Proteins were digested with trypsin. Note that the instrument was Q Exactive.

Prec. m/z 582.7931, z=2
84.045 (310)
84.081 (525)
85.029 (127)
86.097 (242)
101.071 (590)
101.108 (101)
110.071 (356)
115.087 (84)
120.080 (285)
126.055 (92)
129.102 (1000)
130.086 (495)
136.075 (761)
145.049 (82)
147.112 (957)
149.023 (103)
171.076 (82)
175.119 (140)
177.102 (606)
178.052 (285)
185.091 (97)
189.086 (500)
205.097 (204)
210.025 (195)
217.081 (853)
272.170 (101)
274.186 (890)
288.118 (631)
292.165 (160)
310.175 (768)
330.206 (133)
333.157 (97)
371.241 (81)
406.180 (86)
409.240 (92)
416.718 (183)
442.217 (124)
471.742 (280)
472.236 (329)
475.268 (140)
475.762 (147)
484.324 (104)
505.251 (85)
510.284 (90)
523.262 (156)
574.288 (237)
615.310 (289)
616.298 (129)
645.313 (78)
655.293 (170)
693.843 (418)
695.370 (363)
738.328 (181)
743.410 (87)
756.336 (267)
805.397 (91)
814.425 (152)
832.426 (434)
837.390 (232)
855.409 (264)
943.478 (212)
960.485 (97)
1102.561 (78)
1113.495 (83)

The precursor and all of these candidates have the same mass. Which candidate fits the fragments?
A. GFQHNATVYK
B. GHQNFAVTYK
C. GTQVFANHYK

Option A. Matched b and y ions stand at 13 for A, 5 for B and 3 for C.

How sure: 99%
Fragment ions:
129.102 y1-H2O
147.112 y1
310.175 y2
136.075 Imm-Y
177.102 a2
101.071 Imm-Q
84.081 Imm-K-NH3
130.086 y1-NH3
832.426 y7
695.370 y6
110.071 Imm-H
472.236 y8-NH3 2+
84.045 Imm-Q-NH3
120.080 Imm-F
471.742 y8-H2O 2+
756.336 b7
855.409 b8
837.390 b8-H2O
205.097 b2
416.718 y7 2+
738.328 b7-H2O
655.293 b6
292.165 y2-H2O
814.425 y7-H2O
101.108 Imm-K
960.485 y8
333.157 b3
409.240 y3
510.284 y4